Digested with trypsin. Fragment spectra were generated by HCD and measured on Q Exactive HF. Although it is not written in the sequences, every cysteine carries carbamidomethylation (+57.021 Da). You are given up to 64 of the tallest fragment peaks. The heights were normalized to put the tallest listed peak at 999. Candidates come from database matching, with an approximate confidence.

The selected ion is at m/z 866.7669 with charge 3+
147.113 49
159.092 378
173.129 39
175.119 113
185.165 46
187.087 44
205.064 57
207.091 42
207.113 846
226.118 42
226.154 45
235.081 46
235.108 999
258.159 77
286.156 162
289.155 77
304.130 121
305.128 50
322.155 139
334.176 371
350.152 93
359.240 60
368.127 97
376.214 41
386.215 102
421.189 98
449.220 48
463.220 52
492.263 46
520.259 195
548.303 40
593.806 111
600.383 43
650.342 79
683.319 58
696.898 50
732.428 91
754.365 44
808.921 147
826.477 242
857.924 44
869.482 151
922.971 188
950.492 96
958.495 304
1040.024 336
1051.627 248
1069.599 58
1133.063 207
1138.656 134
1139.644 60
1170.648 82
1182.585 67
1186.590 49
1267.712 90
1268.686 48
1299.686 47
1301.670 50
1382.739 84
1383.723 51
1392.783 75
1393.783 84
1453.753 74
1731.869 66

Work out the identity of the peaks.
{"159.09": "imm W", "175.12": "y1", "207.11": "a2", "226.15": "internal-PK", "235.11": "b2", "258.16": "internal-VW-28", "286.16": "internal-VW", "322.16": "internal-WY-28", "334.18": "b3", "350.15": "internal-WY", "359.24": "y3", "421.19": "internal-WYA", "449.22": "internal-VWY", "463.22": "internal-YALD", "492.26": "a4", "520.26": "b4", "600.38": "y5", "683.32": "b5", "754.37": "b6", "808.92": "y14^2", "826.48": "y7", "857.92": "y15-17^2", "922.97": "y16^2", "958.50": "y17^2", "1040.02": "y18^2", "1051.63": "y9", "1133.06": "y19^2", "1138.66": "y10", "1182.59": "y20^2", "1267.71": "y11", "1382.74": "y12", "1453.75": "y13", "1731.87": "y15"}

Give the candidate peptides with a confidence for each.
SFVWYALDYADESPKPEQLAIR
How sure: confident

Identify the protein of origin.
E3 SUMO-protein ligase RanBP2 (RANBP2, A0A3Q1LLS4), residues 1341 to 1362.